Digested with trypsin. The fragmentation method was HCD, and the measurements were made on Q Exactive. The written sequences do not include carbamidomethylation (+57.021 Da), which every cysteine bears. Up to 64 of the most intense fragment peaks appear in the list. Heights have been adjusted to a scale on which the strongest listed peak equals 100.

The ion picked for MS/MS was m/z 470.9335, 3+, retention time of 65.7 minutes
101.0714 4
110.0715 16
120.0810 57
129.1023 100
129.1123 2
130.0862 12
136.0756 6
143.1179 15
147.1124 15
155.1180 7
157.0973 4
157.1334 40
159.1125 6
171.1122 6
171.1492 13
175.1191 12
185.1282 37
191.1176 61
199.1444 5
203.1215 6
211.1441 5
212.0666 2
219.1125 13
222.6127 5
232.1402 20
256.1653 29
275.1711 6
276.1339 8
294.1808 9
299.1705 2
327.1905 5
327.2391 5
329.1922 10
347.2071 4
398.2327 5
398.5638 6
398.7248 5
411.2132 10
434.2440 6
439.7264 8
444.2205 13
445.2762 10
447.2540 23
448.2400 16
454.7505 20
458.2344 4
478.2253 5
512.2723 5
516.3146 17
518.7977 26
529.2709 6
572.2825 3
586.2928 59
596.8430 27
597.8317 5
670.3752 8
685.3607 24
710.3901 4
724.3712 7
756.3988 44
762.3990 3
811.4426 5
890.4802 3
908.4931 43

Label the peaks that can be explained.
| m/z | ion |
|---|---|
| 147.11 | y1 +K |
| 275.17 | y3 +GA |
| 445.28 | y5 +GL |
| 516.31 | y6 +A |
| 327.19 | y7++ +H |
| 710.39 | y8 +G |
| 811.44 | y9 +T |
| 908.49 | y10 +P |
| 454.75 | y10++ |
| 518.80 | y11++ +K |
| 596.84 | y13++ +GV |
| 398.23 | y13+++ |
| 670.38 | y14++ +F |
| 447.25 | y14+++ |
| 219.11 | b2 +AF |
| 276.13 | b3 +G |
| 448.24 | b9++ |
| 512.27 | b11++ +AG |
| 129.10 | y1-H2O |
| 130.09 | y1-NH3 |
| 890.48 | y10-H2O |
| 439.73 | b9-NH3++ |
| 191.12 | a2 |
| 299.17 | int. AGLG |
| 110.07 | imm(H) |
| 120.08 | imm(F) |
| 398.56 | y13+++ isotope |

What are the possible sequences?
AFGVKPTGHAGLGAK
Estimated probability: 0.99